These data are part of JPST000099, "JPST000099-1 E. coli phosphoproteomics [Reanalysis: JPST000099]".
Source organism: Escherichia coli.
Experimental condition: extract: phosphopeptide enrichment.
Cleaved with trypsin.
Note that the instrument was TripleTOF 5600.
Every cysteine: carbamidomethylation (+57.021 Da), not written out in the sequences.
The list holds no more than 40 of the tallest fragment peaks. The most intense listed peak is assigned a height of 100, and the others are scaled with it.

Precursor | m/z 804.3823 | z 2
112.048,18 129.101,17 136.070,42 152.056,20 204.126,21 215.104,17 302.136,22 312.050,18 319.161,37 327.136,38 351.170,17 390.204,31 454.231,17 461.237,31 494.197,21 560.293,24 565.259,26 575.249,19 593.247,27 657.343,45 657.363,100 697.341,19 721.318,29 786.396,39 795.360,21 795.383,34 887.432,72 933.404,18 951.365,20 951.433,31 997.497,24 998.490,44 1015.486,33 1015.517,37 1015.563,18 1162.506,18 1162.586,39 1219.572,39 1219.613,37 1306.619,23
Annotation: 319.161 is y3 +DGK; 390.204 is y4 +A; 461.237 is y5 +A; 560.293 is y6 +V; 657.363 is y7 +P; 786.396 is y8 +E; 887.432 is y9 +T; 1015.517 is y10 +Q; 1162.586 is y11 +F; 1219.613 is y12 +G; 1306.619 is y13 +S; 697.341 is y14++ +S; 215.104 is b2 +VD; 302.136 is b3 +S; 593.247 is b6 +SGF; 721.318 is b7 +Q; 997.497 is y10-H2O; 998.490 is y10-NH3; 575.249 is b6-H2O; 933.404 is b9-H2O; 795.383 is prec-H2O++; 454.231 is internal-PVAAD
Hits:
  VDSSGFQTEPVAADGK, probability 0.99
Modified residues: none; Monoisotopic mass: 1606.7475 Da; Mass error: +1.6 ppm; Cleavages seen: 12 of 15; From protein: Outer membrane protein assembly factor BamB (bamB, P77774); Organism: Escherichia coli; Neutral mass: 1606.750 Da